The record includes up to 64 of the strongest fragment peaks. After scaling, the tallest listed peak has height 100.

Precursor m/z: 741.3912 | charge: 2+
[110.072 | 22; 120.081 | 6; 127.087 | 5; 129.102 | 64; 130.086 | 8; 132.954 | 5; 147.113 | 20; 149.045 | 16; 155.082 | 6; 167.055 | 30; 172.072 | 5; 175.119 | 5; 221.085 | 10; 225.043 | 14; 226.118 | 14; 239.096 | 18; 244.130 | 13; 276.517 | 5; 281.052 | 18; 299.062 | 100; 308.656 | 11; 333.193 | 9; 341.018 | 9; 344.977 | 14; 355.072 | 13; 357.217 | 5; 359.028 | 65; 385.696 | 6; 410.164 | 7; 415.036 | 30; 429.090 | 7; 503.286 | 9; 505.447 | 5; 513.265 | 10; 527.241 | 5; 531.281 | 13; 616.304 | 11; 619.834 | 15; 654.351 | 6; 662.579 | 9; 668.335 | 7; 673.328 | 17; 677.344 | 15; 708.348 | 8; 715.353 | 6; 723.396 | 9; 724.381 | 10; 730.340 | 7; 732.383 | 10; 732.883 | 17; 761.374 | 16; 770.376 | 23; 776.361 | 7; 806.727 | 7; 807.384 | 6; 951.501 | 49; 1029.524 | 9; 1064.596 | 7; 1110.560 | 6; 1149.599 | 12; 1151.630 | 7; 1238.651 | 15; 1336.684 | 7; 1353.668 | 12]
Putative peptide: KDSSLPTRTYWK, very strong, 99%
Modifications: none
Error: +0.3 ppm
Backbone bonds with an ion: 7 of 11
From protein: Protein PRRC2C (Prrc2c, Q3TLH4)
Position in protein: 1134-1145
Protein's organism: Mus musculus
Neutral mass: 1480.768 Da
Residues the ladder does not order: P6-Y10
Matched peaks: [(147.113, "y1+"), (333.193, "y2+"), (951.501, "y7+"), (1064.596, "y8+"), (1151.630, "y9+"), (1238.651, "y10+"), (619.834, "y10++"), (1353.668, "y11+"), (677.344, "y11++"), (244.130, "b2+"), (531.281, "b5+"), (1149.599, "b10+"), (668.335, "b11++"), (129.102, "y1-H2O+"), (130.086, "y1-NH3+"), (226.118, "b2-H2O+"), (513.265, "b5-H2O+"), (503.286, "a5+"), (732.383, "precursor-H2O++"), (732.883, "precursor-NH3++")]

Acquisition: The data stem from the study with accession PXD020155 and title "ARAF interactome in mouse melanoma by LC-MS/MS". Taxon: Mus musculus. Sample details: strain: NRAS-mutated mouse melanoma cells; material: cultured melanoma cells; medium: HAM F-12 with 10% fetal bovine serum; extract: anti-ARAF immunoprecipitation, on-bead tryptic digest. Proteolysis was carried out with trypsin. Data were collected with HCD fragmentation on Q Exactive HF-X.